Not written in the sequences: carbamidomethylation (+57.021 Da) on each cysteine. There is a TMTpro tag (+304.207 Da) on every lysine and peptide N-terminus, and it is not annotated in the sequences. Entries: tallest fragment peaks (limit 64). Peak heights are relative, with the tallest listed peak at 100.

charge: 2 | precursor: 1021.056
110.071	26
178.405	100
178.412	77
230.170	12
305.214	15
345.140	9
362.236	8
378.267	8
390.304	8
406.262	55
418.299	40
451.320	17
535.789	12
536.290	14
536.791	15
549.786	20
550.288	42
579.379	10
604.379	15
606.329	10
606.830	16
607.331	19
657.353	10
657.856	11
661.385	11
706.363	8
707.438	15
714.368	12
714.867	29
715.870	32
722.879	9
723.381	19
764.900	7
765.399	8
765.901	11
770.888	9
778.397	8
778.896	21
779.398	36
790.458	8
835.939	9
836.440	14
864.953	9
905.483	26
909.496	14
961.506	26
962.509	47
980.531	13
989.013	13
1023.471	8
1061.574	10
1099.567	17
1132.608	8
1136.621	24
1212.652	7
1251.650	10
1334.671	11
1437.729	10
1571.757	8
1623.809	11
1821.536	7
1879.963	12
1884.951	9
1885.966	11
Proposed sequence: LWWDGVASDQQK (near certain)
Modified residues: only the fixed ones
Formula: C81[13C]14H143N19[15N]4O26
Monoisotopic mass: 2040.0926 Da
Backbone bonds with an ion: 10 of 11
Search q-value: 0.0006
Neutral mass: 2040.097 Da
Order not shown by the fragments: S8-D9
What each peak is: 305.214 is tag ion | 390.304 is a1+ | 418.299 is b1+ | 451.320 is y1+ | 579.379 is y2+ | 604.379 is b2+ | 707.438 is y3+ | 790.458 is b3+ | 905.483 is b4+ | 909.496 is y5+ | 962.509 is b5+ | 980.531 is y6+ | 1061.574 is b6+ | 1132.608 is b7+ | 1136.621 is y8+ | 1251.650 is y9+ | 1334.671 is b9+ | 1437.729 is y10+ | 1623.809 is y11+

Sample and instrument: Material from Homo sapiens was analysed. Conditions of this sample: strain: HCT116; material: cell lysate; extract: soluble fraction after 48-58 °C heat gradient; multiplexed treatments: water control, O-acetyl-ADP-ribose, ADP-ribose, nicotinamide, NAD, AMP (1 mM each). Cleaved with trypsin. For these measurements the instrument was Orbitrap Fusion Lumos and fragmentation was done by HCD.